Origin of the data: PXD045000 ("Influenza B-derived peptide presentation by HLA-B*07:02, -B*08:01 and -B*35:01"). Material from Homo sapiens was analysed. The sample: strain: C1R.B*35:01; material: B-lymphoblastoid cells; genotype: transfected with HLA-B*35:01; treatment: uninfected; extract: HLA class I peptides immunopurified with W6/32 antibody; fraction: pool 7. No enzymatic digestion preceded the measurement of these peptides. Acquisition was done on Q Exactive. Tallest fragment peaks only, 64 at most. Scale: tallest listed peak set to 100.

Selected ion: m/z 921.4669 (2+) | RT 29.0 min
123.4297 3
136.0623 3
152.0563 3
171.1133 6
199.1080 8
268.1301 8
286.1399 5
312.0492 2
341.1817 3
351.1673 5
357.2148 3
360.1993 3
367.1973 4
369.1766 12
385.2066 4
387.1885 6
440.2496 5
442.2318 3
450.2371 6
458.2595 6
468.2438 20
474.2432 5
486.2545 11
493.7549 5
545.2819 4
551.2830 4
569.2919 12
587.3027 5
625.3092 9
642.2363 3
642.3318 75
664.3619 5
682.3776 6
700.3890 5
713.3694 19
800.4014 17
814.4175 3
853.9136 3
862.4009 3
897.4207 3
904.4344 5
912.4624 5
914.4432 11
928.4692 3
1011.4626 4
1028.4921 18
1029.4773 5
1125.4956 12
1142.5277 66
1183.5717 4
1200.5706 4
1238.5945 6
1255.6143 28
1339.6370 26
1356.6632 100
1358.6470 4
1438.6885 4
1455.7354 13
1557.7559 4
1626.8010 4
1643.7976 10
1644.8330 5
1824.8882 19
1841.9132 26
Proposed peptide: TPSTVTLNNNSAPANRAN [0.99]
Elemental formula: C74H124N26O29
Error: +9.0 ppm
Bond coverage: 14 of 17
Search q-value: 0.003
From protein: Kinase D-interacting substrate of 220 kDa (KIDINS220, Q9ULH0)
Position in protein: 1679-1696
Taxon: Homo sapiens
What each peak is:
123.4297 3 ?
136.0623 3 ?
152.0563 3 ?
171.1133 6 a2
199.1080 8 b2
268.1301 8 b3-H2O
286.1399 5 b3
312.0492 2 ?
341.1817 3 ?
351.1673 5 ?
357.2148 3 ?
360.1993 3 y3
367.1973 4 ?
369.1766 12 b4-H2O
385.2066 4 internal PSTV
387.1885 6 b4
440.2496 5 ?
442.2318 3 ?
450.2371 6 ?
458.2595 6 a5
468.2438 20 b5-H2O
474.2432 5 y4
486.2545 11 b5
493.7549 5 ?
545.2819 4 y5
551.2830 4 ?
569.2919 12 b6-H2O
587.3027 5 b6
625.3092 9 y6-NH3
642.2363 3 ?
642.3318 75 y6
664.3619 5 ?
682.3776 6 b7-H2O
700.3890 5 b7
713.3694 19 y7
800.4014 17 y8
814.4175 3 ?
853.9136 3 ?
862.4009 3 ?
897.4207 3 y9-NH3
904.4344 5 ?
912.4624 5 prec-H2O^2
914.4432 11 y9
928.4692 3 b9
1011.4626 4 y10-NH3
1028.4921 18 y10
1029.4773 5 ?
1125.4956 12 y11-NH3
1142.5277 66 y11
1183.5717 4 b12-NH3
1200.5706 4 b12
1238.5945 6 y12-NH3
1255.6143 28 y12
1339.6370 26 y13-NH3
1356.6632 100 y13
1358.6470 4 ?
1438.6885 4 y14-NH3
1455.7354 13 y14
1557.7559 4 ?
1626.8010 4 y16-NH3
1643.7976 10 y16
1644.8330 5 ?
1824.8882 19 ?
1841.9132 26 prec